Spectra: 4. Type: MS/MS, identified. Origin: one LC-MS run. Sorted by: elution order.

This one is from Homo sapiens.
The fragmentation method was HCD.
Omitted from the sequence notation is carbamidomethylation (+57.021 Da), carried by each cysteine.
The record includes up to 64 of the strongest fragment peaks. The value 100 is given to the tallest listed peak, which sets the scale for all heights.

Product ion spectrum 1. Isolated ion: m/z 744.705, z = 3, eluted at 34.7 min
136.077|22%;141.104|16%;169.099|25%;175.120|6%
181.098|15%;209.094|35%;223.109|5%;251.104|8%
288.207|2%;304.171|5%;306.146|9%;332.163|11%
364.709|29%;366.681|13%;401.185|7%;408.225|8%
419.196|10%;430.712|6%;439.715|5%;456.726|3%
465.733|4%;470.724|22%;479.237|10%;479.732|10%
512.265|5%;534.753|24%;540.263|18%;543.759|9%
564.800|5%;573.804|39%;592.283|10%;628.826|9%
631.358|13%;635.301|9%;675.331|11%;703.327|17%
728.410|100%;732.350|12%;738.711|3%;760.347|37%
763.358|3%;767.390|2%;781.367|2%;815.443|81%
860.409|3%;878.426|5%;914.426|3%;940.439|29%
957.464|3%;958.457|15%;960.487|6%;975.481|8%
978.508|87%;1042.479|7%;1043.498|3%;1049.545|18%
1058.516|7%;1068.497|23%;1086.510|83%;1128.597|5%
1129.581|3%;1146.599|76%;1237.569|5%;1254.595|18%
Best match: (-17.03)-QPPPHYGPTQPAYSPSQQLR (prob. 99%)
Share of listed intensity explained: 90% | Cleavages seen: 14 of 19 | Protein match: G protein pathway suppressor 2 (GPS2, Q13227) | Protein positions: 192-211 | Precursor neutral mass: 2231.093 Da | Order not fixed by the main ion series: Q1-P2, P4-H5, P8-T9, S16-Q18
Fragment assignments:
mz,ion
136.077,Y immonium
141.104,internal-PA-CO
169.099,internal-PA
175.120,y1
181.098,a2
209.094,b2
223.109,internal-YS-CO
251.104,internal-YS
288.207,y2
306.146,b3
332.163,internal-PAY
364.709,y6²⁺
408.225,y7²⁺
419.196,internal-YGPT
470.724,b9-H2O²⁺
479.732,b9²⁺
512.265,a5
534.753,b10-H2O²⁺
540.263,b5
543.759,b10²⁺
564.800,y10-H2O²⁺
573.804,y10²⁺
592.283,b11²⁺
628.826,y11-H2O²⁺
631.358,y5
675.331,a6
703.327,b6
728.410,y6
732.350,a7
760.347,b7
815.443,y7
940.439,b9-H2O
958.457,b9
978.508,y8
1049.545,y9
1058.516,a10
1068.497,b10-H2O
1086.510,b10
1128.597,y10-H2O
1129.581,y10-NH3
1146.599,y10
1237.569,b12-NH3
1254.595,b12

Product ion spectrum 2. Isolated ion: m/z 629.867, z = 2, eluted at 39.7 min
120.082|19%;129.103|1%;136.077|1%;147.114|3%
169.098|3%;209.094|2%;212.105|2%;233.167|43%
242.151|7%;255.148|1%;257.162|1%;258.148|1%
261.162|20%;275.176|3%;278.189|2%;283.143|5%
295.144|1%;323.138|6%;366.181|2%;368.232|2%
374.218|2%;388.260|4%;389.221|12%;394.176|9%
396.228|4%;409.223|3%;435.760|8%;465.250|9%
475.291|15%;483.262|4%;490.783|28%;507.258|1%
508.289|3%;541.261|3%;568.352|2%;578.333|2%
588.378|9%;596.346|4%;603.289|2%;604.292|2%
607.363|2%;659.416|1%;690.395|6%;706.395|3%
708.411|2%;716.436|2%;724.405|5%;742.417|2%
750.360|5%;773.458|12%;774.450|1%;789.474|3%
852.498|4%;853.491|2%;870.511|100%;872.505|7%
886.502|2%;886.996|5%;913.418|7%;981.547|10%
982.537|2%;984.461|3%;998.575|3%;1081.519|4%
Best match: FLQPGGALSLQK (prob. 99%)
Share of listed intensity explained: 73% | Cleavages seen: 10 of 11 | Protein match: G protein pathway suppressor 2 (GPS2, Q13227) | Protein positions: 243-254 | Precursor neutral mass: 1257.719 Da | Order not fixed by the main ion series: F1-L2
Fragment assignments:
mz,ion
120.082,F immonium
129.103,y1-H2O
147.114,y1
212.105,internal-PGG
233.167,a2
242.151,internal-LQ
257.162,y2-H2O
258.148,y2-NH3
261.162,b2
275.176,y2
283.143,internal-QPG
388.260,y3
389.221,b3
396.228,internal-LQPG
435.760,y9²⁺
475.291,y4
483.262,internal-PGGALS
490.783,y10-H2O²⁺
588.378,y5
659.416,y6
716.436,y7
773.458,y8
852.498,y9-H2O
853.491,y9-NH3
870.511,y9
981.547,y10-NH3
998.575,y10

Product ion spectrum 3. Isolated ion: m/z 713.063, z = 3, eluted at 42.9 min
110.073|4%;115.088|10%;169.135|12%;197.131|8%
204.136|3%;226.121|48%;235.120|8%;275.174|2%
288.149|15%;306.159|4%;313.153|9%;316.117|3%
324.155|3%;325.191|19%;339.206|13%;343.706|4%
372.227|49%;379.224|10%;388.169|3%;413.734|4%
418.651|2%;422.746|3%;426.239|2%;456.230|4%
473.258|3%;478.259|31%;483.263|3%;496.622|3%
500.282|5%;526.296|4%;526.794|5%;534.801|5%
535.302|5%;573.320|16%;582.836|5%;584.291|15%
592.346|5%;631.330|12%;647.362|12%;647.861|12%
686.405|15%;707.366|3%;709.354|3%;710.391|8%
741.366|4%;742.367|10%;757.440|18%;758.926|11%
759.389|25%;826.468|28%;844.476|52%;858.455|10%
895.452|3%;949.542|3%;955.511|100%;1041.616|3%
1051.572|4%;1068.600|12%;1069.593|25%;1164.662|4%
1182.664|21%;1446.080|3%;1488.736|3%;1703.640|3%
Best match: HPAPGLLASPQLPVQMQPAGK (prob. 99%)
Share of listed intensity explained: 89% | Cleavages seen: 15 of 20 | Protein match: G protein pathway suppressor 2 (GPS2, Q13227) | Protein positions: 280-300 | Precursor neutral mass: 2136.167 Da | Order not fixed by the main ion series: H1-P2, P4-L6, P10-Q11, G20-K21
Fragment assignments:
mz,ion
110.073,H immonium
169.135,internal-PV-CO
197.131,internal-PV
204.136,y2
226.121,internal-PQ
235.120,b2
275.174,y3
288.149,b3-H2O
306.159,b3
313.153,internal-SPQ
325.191,internal-PVQ
339.206,internal-PQL
343.706,b7²⁺
372.227,y4
379.224,b8²⁺
388.169,internal-QMQ
413.734,b9-H2O²⁺
422.746,b9²⁺
426.239,internal-SPQL
456.230,internal-PVQM
478.259,y9²⁺
483.263,y5-NH3
500.282,y5
526.296,b11-H2O²⁺
534.801,y10²⁺
535.302,b11²⁺
573.320,b6
582.836,b12-H2O²⁺
584.291,internal-PVQMQ
631.330,y6
647.362,y12²⁺
647.861,y12²⁺ M+1
686.405,b7
742.367,y7-NH3
757.440,b8
759.389,y7
826.468,b9-H2O
844.476,b9
858.455,y8
955.511,y9
1051.572,b11-H2O
1068.600,y10
1069.593,b11
1164.662,b12-H2O
1182.664,b12

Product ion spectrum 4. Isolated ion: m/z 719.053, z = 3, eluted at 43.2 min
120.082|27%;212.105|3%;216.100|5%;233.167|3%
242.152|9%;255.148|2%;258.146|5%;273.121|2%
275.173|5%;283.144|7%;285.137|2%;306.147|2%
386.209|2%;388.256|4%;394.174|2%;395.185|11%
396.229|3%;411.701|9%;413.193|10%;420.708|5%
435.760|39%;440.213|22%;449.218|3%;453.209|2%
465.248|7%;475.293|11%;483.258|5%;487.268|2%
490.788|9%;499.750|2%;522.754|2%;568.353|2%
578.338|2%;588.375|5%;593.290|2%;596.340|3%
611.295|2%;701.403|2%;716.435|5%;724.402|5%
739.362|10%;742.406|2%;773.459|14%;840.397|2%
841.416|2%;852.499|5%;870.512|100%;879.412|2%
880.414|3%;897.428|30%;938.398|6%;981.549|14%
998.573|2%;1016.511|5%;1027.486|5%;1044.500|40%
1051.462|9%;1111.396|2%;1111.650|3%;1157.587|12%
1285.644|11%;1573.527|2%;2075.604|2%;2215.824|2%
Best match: HFQPTQTGFLQPGGALSLQK (prob. 99%)
Share of listed intensity explained: 84% | Cleavages seen: 15 of 19 | Protein match: G protein pathway suppressor 2 (GPS2, Q13227) | Protein positions: 235-254 | Precursor neutral mass: 2154.137 Da | Order not fixed by the main ion series: H1-F2, P4-T5, G14-A15, Q19-K20
Fragment assignments:
mz,ion
120.082,F immonium
212.105,internal-PGG
242.152,internal-LQ
258.146,y2-NH3
275.173,y2
283.144,internal-QPG
285.137,b2
306.147,internal-TGF
388.256,y3
395.185,b3-H2O
396.229,internal-LQPG
411.701,b7-H2O²⁺
413.193,b3
420.708,b7²⁺
435.760,y9²⁺
440.213,b8-H2O²⁺
449.218,b8²⁺
475.293,y4
483.258,internal-PGGALS
490.788,y10-H2O²⁺
522.754,b9²⁺
588.375,y5
593.290,b5-H2O
611.295,b5
716.435,y7
739.362,b6
773.459,y8
852.499,y9-H2O
870.512,y9
879.412,b8-H2O
897.428,b8
981.549,y10-NH3
998.573,y10
1044.500,b9
1111.650,y11
1157.587,b10
1285.644,b11